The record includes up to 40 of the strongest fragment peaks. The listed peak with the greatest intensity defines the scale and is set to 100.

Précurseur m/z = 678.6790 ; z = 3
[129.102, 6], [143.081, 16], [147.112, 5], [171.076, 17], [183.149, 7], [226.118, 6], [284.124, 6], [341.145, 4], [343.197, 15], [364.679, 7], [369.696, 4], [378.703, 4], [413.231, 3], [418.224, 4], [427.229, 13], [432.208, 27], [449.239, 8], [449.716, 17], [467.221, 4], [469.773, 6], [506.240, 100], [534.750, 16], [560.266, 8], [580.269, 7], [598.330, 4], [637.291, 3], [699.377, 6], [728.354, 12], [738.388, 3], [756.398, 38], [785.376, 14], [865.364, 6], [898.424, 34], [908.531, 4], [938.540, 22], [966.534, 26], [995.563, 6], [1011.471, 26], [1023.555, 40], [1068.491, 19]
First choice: DGVRGLTGPIGP(ox)P(ox)GPAGAP(ox)GDK, 75%
Identified fragments:
| m/z | ion |
|---|---|
| 147.112 | y1 |
| 432.208 | y4 |
| 560.266 | y6 |
| 728.354 | y8 |
| 364.679 | y8++ |
| 785.376 | y9 |
| 898.424 | y10 |
| 449.716 | y10++ |
| 1011.471 | y11 |
| 506.240 | y11++ |
| 1068.491 | y12 |
| 534.750 | y12++ |
| 598.330 | b6 |
| 699.377 | b7 |
| 756.398 | b8 |
| 378.703 | b8++ |
| 427.229 | b9++ |
| 966.534 | b10 |
| 1023.555 | b11 |
| 129.102 | y1-H2O |
| 738.388 | b8-H2O |
| 369.696 | b8-H2O++ |
| 418.224 | b9-H2O++ |
| 938.540 | a10 |
| 995.563 | a11 |
| 143.081 | int. GP(ox)-CO |
| 171.076 | int. GP(ox) |
| 226.118 | int. GPA |
| 284.124 | int. GP(ox)P(ox) |
| 341.145 | int. GP(ox)P(ox)G |
| 467.221 | int. P(ox)GPAGA |

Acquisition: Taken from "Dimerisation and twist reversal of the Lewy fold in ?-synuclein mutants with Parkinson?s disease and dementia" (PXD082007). The sample was sourced from Homo sapiens. The sample: material: brain; extract: sarkosyl-insoluble fraction; method: label-free LC-MS/MS, Q Exactive Plus. Proteins were digested with trypsin. The fragments were produced by HCD.